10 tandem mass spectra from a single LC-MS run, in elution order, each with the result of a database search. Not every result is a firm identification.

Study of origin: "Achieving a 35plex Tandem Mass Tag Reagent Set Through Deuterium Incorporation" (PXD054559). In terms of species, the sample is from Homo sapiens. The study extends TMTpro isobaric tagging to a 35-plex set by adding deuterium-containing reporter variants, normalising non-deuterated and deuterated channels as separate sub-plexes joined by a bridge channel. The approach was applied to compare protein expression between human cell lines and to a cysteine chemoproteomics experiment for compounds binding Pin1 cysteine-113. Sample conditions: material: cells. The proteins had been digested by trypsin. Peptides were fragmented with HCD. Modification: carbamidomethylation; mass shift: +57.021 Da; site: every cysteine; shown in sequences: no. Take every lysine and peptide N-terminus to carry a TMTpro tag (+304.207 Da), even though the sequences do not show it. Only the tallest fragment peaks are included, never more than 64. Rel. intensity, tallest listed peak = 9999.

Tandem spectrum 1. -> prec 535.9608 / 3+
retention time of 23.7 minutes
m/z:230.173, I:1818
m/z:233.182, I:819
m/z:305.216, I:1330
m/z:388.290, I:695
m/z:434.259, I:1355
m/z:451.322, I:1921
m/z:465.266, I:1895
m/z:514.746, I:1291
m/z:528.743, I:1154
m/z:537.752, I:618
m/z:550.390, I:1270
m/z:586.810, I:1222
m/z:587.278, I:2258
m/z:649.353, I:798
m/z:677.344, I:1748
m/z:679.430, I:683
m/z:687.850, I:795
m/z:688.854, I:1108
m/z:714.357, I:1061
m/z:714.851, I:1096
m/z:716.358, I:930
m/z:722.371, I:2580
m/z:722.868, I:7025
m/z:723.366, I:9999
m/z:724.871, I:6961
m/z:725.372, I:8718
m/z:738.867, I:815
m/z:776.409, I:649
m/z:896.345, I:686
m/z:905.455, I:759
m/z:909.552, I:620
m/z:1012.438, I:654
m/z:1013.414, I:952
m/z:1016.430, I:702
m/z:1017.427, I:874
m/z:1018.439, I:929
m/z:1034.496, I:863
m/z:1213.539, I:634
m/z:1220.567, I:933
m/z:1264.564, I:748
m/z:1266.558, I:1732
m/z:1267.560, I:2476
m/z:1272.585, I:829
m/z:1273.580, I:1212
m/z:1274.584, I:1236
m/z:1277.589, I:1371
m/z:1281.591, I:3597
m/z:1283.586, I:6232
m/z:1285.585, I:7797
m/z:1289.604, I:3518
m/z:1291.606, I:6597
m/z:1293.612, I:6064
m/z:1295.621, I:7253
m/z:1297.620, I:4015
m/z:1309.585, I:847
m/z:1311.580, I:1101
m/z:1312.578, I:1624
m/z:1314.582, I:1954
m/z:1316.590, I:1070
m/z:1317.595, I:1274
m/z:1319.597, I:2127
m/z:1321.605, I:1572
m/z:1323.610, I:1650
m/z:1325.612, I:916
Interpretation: ENEVEEVK with a sodium ion in place of a proton (+21.982 Da) (unlocalised)
Assignment confidence: 40%
Explained peaks: 451.322 = y(1) +K | 550.390 = y(2) +V | 679.430 = y(3) +E | 465.266 = y(5)++ +VE[+21.9819] | 586.810 = y(7)++ +NE | 434.259 = b(1) +E | 677.344 = b(3) +NE | 776.409 = b(4) +V | 649.353 = a(3) | 305.216 = whole tag

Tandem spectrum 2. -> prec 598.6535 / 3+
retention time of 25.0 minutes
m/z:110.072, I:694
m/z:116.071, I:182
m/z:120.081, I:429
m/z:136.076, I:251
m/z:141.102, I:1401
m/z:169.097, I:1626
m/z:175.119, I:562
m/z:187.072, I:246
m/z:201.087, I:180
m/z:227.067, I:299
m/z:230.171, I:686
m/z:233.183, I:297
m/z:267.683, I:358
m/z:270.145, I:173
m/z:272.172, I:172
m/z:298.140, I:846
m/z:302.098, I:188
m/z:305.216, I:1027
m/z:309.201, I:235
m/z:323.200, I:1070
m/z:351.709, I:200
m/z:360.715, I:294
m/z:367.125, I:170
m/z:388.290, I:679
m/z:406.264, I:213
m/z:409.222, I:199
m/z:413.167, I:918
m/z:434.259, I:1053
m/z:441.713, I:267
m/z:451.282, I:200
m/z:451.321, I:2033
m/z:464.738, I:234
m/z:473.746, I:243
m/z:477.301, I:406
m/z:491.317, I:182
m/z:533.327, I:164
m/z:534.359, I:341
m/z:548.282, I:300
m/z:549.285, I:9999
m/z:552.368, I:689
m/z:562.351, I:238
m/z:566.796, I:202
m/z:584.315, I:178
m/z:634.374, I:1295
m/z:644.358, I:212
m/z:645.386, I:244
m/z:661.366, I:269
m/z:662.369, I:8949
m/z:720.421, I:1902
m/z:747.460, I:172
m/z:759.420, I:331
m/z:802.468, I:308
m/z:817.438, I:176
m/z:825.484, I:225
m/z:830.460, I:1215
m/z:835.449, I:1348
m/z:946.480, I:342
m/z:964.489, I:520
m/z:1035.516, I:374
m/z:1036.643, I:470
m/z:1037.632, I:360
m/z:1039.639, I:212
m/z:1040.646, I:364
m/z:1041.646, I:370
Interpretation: EDLPAEN[-17.0265]GETK
Assignment confidence: 70%
Explained peaks: 451.321 = y(1) +K | 552.368 = y(2) +T | 835.449 = y(5) +N[-17.0265]GE | 964.489 = y(6) +E | 566.796 = y(8)++ +PA | 434.259 = b(1) +E | 549.285 = b(2) +D | 662.369 = b(3) +L | 759.420 = b(4) +P | 830.460 = b(5) +A | 534.359 = y(2)-H2O | 267.683 = y(2)-H2O++ | 720.421 = y(4)-H2O | 360.715 = y(4)-H2O++ | 817.438 = y(5)-H2O | 409.222 = y(5)-H2O++ | 946.480 = y(6)-H2O | 473.746 = y(6)-H2O++ | 644.358 = b(3)-H2O | 406.264 = a(1) | 634.374 = a(3) | 802.468 = a(5) | 141.102 = internal PA-CO | 169.097 = internal PA | 187.072 = internal GE | 201.087 = internal AE | 227.067 = internal EN[-17.0265] | 298.140 = internal PAE | 305.216 = whole tag

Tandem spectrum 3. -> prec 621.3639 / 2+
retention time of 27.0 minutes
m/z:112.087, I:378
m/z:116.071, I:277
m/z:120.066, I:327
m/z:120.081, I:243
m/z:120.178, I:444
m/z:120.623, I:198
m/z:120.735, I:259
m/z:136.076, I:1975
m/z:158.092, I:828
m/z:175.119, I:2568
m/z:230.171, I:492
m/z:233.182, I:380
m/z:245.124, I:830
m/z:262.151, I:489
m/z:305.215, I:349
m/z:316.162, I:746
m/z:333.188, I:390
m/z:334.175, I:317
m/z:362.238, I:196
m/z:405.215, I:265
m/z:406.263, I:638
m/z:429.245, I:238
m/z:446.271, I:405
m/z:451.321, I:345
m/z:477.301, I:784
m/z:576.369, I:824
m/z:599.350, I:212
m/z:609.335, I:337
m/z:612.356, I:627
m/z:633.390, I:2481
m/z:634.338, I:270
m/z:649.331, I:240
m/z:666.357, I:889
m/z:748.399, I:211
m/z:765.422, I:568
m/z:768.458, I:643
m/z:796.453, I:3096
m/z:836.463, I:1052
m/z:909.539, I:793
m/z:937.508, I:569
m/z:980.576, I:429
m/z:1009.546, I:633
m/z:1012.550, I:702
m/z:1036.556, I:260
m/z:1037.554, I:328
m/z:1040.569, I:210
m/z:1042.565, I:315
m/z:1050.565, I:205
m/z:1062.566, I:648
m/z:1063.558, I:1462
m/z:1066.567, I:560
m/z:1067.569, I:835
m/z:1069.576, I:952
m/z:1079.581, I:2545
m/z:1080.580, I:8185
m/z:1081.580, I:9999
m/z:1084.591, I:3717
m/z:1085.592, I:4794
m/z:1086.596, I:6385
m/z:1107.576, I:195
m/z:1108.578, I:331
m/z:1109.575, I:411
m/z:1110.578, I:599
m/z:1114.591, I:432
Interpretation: TAVGYLASR
Assignment confidence: 99%
Calculated mass: 1240.7100 Da; Explained intensity: 32%; Cleavages seen: 8 of 8; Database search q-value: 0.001; Residues the ladder does not order: none
Explained peaks: 175.119 = y(1) +R | 262.151 = y(2) +S | 333.188 = y(3) +A | 446.271 = y(4) +L | 609.335 = y(5) +Y | 666.357 = y(6) +G | 765.422 = y(7) +V | 836.463 = y(8) +A | 406.263 = b(1) +T | 477.301 = b(2) +A | 576.369 = b(3) +V | 633.390 = b(4) +G | 796.453 = b(5) +Y | 909.539 = b(6) +L | 980.576 = b(7) +A | 158.092 = y(1)-NH3 | 245.124 = y(2)-NH3 | 316.162 = y(3)-NH3 | 429.245 = y(4)-NH3 | 649.331 = y(6)-NH3 | 748.399 = y(7)-NH3 | 768.458 = a(5) | 612.356 = precursor-H2O++ | 334.175 = internal GYL | 405.215 = internal GYLA | 112.087 = R-NH3 immonium | 136.076 = Y immonium | 305.215 = whole tag

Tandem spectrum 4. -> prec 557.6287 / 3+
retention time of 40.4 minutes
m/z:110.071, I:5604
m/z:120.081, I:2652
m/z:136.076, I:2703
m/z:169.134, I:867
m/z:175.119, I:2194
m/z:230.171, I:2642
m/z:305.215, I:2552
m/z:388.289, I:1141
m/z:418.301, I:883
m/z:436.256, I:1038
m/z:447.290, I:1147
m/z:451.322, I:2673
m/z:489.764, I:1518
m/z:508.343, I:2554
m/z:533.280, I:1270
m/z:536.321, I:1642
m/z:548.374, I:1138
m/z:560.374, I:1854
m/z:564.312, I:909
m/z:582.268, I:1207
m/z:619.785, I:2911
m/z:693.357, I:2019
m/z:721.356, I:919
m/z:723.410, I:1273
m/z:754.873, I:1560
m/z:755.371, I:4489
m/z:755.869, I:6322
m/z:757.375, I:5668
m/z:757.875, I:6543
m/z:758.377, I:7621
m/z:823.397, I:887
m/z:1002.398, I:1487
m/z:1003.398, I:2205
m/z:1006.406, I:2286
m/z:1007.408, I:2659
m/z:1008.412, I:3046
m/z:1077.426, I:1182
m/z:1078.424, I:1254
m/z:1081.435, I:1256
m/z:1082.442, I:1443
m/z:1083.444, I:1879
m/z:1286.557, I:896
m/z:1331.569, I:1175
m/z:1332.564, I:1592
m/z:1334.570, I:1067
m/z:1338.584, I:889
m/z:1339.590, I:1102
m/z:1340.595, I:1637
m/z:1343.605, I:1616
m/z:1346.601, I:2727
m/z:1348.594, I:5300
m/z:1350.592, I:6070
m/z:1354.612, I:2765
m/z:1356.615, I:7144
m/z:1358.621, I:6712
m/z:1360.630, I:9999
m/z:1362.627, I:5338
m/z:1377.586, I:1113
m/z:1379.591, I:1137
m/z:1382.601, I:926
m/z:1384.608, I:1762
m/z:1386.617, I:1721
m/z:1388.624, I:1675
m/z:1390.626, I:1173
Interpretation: MQELYGDGK with a sodium ion in place of a proton (+21.982 Da) (unlocalised)
Assignment confidence: 40%
Explained peaks: 451.322 = y(1) +K | 508.343 = y(2) +G | 489.764 = y(6)++ | 436.256 = b(1) +M | 564.312 = b(2) +Q | 693.357 = b(3) +E | 536.321 = a(2) | 136.076 = Y immonium | 305.215 = whole tag

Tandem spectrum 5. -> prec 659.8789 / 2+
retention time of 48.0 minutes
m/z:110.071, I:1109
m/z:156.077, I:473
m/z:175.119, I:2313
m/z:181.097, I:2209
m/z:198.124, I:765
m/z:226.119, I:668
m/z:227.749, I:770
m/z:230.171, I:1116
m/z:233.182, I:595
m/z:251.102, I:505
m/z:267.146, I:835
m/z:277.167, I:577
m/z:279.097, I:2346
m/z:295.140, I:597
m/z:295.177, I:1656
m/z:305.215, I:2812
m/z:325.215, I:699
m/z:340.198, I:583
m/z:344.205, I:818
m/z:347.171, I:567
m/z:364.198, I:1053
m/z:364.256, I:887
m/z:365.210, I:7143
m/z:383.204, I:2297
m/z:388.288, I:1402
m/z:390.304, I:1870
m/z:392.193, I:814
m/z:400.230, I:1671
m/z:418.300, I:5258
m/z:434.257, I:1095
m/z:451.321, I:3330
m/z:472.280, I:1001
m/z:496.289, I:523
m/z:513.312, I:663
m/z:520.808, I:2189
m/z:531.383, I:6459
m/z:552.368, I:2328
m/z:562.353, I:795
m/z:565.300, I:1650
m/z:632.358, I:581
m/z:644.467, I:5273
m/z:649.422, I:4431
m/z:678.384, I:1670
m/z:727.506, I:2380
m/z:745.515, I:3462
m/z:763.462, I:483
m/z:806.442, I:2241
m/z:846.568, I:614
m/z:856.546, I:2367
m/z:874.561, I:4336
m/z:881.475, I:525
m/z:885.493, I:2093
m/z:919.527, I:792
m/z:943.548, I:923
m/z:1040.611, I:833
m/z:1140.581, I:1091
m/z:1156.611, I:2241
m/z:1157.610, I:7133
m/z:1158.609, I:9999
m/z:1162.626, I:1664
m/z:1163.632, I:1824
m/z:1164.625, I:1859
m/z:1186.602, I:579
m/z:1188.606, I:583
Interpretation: EMIQLPGAR
Assignment confidence: 80%
Explained peaks: 175.119 = y(1) +R | 400.230 = y(4) +PGA | 513.312 = y(5) +L | 885.493 = y(8) +MIQ | 434.257 = b(1) +E | 565.300 = b(2) +M | 678.384 = b(3) +I | 806.442 = b(4) +Q | 919.527 = b(5) +L | 383.204 = y(4)-NH3 | 496.289 = y(5)-NH3 | 305.215 = whole tag

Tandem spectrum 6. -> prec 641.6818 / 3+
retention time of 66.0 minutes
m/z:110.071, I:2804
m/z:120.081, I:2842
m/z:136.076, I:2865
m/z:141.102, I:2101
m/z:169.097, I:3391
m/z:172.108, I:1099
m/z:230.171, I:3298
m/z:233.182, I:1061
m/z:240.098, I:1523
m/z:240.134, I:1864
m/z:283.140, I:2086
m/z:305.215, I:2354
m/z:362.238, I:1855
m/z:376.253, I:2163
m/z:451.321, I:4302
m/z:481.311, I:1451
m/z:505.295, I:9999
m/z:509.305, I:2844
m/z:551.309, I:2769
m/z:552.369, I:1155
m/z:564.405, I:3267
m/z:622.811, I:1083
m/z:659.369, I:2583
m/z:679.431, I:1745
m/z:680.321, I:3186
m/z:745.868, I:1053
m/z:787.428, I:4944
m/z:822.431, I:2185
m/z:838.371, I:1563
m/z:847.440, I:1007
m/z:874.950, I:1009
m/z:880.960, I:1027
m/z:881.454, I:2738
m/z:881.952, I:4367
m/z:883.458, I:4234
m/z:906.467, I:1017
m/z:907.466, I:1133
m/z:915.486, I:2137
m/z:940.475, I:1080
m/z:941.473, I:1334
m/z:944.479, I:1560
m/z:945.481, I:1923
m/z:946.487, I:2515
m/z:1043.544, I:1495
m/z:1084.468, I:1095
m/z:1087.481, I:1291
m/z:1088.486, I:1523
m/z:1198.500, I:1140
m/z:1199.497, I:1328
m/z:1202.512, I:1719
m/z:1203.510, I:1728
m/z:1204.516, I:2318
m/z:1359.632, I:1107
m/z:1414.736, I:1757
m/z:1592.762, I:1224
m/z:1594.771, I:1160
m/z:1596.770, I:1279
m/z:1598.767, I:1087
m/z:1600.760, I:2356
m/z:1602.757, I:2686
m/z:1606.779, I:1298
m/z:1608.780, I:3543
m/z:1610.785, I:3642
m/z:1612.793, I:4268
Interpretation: GFPTDATLDDIK, carrying a sodium ion in place of a proton (+21.982 Da) at an undetermined site
Assignment confidence: 90%
Explained peaks: 451.321 = y(1) +K | 564.405 = y(2) +I | 679.431 = y(3) +D | 551.309 = y(7)++ | 1414.736 = y(10) +PTD | 362.238 = b(1) +G | 509.305 = b(2) +F | 822.431 = b(5) +PTD | 1359.632 = b(10) | 481.311 = a(2) | 120.081 = F immonium | 305.215 = whole tag

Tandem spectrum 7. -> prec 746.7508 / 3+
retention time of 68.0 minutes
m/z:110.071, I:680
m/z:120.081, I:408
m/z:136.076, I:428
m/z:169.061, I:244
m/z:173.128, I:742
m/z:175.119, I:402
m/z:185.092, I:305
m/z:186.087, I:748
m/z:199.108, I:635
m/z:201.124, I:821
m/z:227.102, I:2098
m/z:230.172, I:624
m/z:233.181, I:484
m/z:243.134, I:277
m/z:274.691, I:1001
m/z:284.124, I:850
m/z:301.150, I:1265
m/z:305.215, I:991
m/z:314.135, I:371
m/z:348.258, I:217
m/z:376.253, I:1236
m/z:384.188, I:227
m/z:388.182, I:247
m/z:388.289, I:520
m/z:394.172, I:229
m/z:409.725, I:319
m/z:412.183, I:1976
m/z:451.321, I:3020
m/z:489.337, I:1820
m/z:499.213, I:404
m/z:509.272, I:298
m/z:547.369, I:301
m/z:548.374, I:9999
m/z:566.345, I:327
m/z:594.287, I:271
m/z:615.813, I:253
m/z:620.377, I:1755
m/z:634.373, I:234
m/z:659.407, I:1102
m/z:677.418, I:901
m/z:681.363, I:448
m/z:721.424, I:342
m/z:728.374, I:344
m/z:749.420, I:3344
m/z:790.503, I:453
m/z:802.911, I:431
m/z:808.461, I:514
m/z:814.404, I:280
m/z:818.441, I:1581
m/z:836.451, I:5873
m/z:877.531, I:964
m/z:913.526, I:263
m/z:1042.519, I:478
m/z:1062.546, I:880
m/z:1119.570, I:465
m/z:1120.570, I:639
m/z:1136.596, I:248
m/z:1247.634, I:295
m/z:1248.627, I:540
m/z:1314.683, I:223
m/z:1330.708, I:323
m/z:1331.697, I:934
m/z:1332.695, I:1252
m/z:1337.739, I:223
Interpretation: ALMESPEGQLSLEPK picked at isotope +1
Assignment confidence: 99%
Calculated mass: 2236.2270 Da; Explained intensity: 77%; Cleavages seen: 13 of 14; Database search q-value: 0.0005; Residues the ladder does not order: P6-E7
Explained peaks: 451.321 = y(1) +K | 548.374 = y(2) +P | 274.691 = y(2)++ | 677.418 = y(3) +E | 790.503 = y(4) +L | 877.531 = y(5) +S | 376.253 = b(1) +A | 489.337 = b(2) +L | 620.377 = b(3) +M | 749.420 = b(4) +E | 836.451 = b(5) +S | 1062.546 = b(7) +PE | 1119.570 = b(8) +G | 1247.634 = b(9) +Q | 659.407 = y(3)-H2O | 818.441 = b(5)-H2O | 348.258 = a(1) | 721.424 = a(4) | 808.461 = a(5) | 173.128 = internal LS-CO | 185.092 = internal SP | 186.087 = internal GQ | 199.108 = internal PE-CO | 201.124 = internal LS | 227.102 = internal PE | 243.134 = internal LE | 284.124 = internal PEG | 314.135 = internal ESP | 412.183 = internal PEGQ | 305.215 = whole tag | 1120.570 = b(8) isotope | 1248.627 = b(9) isotope

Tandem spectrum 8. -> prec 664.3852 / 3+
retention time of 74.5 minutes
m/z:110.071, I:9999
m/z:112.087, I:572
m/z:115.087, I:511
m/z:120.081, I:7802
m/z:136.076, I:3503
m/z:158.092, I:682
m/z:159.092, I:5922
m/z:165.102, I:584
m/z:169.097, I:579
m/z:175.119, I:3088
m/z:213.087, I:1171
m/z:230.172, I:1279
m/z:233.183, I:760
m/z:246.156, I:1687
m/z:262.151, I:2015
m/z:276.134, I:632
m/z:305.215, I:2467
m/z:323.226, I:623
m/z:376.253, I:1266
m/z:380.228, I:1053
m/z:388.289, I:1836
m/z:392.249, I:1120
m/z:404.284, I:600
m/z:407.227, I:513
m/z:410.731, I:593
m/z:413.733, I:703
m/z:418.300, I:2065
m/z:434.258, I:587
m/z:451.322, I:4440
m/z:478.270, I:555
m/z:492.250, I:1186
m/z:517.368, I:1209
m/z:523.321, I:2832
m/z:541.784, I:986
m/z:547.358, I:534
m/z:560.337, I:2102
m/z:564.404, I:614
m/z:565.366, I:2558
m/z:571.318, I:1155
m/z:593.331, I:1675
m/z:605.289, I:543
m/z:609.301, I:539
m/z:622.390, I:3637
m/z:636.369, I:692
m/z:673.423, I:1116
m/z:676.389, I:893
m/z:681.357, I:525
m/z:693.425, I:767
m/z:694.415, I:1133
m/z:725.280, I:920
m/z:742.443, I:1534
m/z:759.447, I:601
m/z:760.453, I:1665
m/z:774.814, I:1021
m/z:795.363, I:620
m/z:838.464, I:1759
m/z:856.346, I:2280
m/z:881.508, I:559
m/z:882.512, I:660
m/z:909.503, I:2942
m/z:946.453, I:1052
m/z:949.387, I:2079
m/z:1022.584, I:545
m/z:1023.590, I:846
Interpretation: LFESGAIFQQNK picked at isotope +1
Assignment confidence: 99%
Calculated mass: 1989.1181 Da; Explained intensity: 28%; Cleavages seen: 8 of 11; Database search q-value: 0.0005; Residues the ladder does not order: S4-G5, F8-Q9, Q10-N11
Explained peaks: 451.322 = y(1) +K | 693.425 = y(3) +QN | 418.300 = b(1) +L | 565.366 = b(2) +F | 694.415 = b(3) +E | 838.464 = b(5) +SG | 909.503 = b(6) +A | 1022.584 = b(7) +I | 547.358 = b(2)-H2O | 881.508 = a(6) | 120.081 = F immonium | 305.215 = whole tag | 882.512 = a(6) isotope | 1023.590 = b(7) isotope

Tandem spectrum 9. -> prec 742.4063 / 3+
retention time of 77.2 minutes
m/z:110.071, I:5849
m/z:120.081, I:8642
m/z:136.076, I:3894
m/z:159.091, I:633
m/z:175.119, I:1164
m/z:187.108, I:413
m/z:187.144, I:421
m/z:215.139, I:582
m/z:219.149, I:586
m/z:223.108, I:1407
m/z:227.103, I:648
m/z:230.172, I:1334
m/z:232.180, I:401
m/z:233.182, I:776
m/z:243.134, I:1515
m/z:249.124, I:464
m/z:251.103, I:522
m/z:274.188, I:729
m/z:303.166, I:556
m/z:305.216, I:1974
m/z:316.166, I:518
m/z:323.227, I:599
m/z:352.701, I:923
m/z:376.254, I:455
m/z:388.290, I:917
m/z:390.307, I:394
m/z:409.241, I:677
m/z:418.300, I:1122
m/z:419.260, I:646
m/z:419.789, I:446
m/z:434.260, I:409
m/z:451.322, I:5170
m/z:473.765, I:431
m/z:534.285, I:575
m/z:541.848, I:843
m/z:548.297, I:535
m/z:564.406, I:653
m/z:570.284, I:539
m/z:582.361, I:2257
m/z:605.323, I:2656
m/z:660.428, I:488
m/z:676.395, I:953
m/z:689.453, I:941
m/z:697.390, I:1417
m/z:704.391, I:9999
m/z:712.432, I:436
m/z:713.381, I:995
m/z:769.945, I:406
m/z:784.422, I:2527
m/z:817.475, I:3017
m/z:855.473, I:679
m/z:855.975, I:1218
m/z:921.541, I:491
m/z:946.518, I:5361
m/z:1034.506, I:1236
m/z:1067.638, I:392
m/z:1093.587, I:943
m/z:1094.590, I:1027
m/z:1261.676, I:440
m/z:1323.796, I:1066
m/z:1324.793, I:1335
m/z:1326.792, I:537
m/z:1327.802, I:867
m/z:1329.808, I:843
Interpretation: NDAVILPSCVEAEAK picked at isotope +1
Assignment confidence: 55%
Explained peaks: 451.322 = y(1) +K | 419.260 = b(1) +N | 534.285 = b(2) +D | 605.323 = b(3) +A | 704.391 = b(4) +V | 817.475 = b(5) +I | 676.395 = a(4) | 305.216 = whole tag

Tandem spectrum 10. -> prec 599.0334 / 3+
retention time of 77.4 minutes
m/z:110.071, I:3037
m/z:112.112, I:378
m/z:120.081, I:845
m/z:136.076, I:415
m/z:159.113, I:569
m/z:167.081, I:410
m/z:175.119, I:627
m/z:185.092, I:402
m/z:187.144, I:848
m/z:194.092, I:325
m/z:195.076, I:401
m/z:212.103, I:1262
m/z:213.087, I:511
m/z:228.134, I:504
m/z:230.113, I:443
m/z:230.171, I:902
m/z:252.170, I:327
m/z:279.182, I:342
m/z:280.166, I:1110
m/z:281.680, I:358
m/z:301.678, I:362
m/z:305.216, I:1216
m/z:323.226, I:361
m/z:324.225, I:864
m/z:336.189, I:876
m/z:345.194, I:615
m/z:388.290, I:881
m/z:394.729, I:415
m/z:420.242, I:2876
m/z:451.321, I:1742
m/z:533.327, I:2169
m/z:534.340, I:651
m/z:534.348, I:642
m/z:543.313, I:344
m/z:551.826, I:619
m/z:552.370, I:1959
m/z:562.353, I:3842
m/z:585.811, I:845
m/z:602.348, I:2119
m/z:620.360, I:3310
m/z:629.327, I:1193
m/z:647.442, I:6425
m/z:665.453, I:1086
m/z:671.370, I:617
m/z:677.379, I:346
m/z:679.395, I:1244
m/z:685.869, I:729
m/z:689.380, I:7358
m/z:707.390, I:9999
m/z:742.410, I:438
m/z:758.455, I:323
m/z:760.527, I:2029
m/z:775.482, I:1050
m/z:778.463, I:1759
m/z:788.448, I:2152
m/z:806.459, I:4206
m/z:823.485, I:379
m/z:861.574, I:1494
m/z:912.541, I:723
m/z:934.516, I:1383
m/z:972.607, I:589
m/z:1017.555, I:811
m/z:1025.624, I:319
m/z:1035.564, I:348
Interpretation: unidentified